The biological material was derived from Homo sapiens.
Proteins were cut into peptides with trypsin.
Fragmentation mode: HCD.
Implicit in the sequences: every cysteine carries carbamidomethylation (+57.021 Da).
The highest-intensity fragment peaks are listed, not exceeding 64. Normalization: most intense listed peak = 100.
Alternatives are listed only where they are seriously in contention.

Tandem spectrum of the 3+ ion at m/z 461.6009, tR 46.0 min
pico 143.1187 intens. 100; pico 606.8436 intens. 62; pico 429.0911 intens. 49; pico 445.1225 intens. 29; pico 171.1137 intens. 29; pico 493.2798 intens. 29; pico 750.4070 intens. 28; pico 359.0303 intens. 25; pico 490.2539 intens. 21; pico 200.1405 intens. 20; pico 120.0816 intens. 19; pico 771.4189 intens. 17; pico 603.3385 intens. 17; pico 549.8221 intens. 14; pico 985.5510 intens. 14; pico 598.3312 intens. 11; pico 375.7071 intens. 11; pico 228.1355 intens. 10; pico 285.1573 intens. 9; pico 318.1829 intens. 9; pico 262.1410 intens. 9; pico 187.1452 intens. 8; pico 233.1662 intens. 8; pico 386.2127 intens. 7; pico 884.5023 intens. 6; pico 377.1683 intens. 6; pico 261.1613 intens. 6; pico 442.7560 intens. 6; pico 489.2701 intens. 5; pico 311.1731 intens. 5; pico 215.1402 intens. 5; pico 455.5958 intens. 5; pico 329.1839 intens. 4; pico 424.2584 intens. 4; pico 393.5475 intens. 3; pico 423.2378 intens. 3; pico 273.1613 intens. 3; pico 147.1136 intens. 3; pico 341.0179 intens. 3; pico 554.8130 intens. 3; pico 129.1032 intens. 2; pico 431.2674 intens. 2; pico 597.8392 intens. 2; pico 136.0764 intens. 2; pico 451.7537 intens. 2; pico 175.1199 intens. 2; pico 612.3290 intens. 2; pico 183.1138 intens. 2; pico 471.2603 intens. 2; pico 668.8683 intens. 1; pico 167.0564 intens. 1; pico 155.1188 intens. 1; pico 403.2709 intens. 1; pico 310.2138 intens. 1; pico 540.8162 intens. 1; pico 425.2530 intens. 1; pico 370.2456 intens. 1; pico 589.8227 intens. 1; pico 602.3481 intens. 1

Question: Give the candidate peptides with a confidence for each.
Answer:
* GINITIYGKTFR	99%

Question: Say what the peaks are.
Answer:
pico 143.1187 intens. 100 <a2>; pico 606.8436 intens. 62 <y10 2+>; pico 429.0911 intens. 49 <unassigned>; pico 445.1225 intens. 29 <unassigned>; pico 171.1137 intens. 29 <b2>; pico 493.2798 intens. 29 <y8 2+>; pico 750.4070 intens. 28 <unassigned>; pico 359.0303 intens. 25 <unassigned>; pico 490.2539 intens. 21 <unassigned>; pico 200.1405 intens. 20 <internal-IN-CO>; pico 120.0816 intens. 19 <imm. F>; pico 771.4189 intens. 17 <y6>; pico 603.3385 intens. 17 <unassigned>; pico 549.8221 intens. 14 <y9 2+>; pico 985.5510 intens. 14 <y8>; pico 598.3312 intens. 11 <y10-NH3 2+>; pico 375.7071 intens. 11 <unassigned>; pico 228.1355 intens. 10 <internal-IN>; pico 285.1573 intens. 9 <b3>; pico 318.1829 intens. 9 <unassigned>; pico 262.1410 intens. 9 <unassigned>; pico 187.1452 intens. 8 <internal-IT-CO>; pico 233.1662 intens. 8 <unassigned>; pico 386.2127 intens. 7 <y6 2+>; pico 884.5023 intens. 6 <y7>; pico 377.1683 intens. 6 <unassigned>; pico 261.1613 intens. 6 <unassigned>; pico 442.7560 intens. 6 <y7 2+>; pico 489.2701 intens. 5 <unassigned>; pico 311.1731 intens. 5 <internal-NIT-H2O>; pico 215.1402 intens. 5 <internal-IT>; pico 455.5958 intens. 5 <precursor-H2O 3+>; pico 329.1839 intens. 4 <internal-NIT>; pico 424.2584 intens. 4 <unassigned>; pico 393.5475 intens. 3 <unassigned>; pico 423.2378 intens. 3 <y3>; pico 273.1613 intens. 3 <unassigned>; pico 147.1136 intens. 3 <unassigned>; pico 341.0179 intens. 3 <unassigned>; pico 554.8130 intens. 3 <unassigned>; pico 129.1032 intens. 2 <unassigned>; pico 431.2674 intens. 2 <unassigned>; pico 597.8392 intens. 2 <y10-H2O 2+>; pico 136.0764 intens. 2 <imm. Y>; pico 451.7537 intens. 2 <unassigned>; pico 175.1199 intens. 2 <y1>; pico 612.3290 intens. 2 <unassigned>; pico 183.1138 intens. 2 <unassigned>; pico 471.2603 intens. 2 <unassigned>; pico 668.8683 intens. 1 <unassigned>; pico 167.0564 intens. 1 <unassigned>; pico 155.1188 intens. 1 <unassigned>; pico 403.2709 intens. 1 <unassigned>; pico 310.2138 intens. 1 <unassigned>; pico 540.8162 intens. 1 <y9-H2O 2+>; pico 425.2530 intens. 1 <unassigned>; pico 370.2456 intens. 1 <unassigned>; pico 589.8227 intens. 1 <unassigned>; pico 602.3481 intens. 1 <unassigned>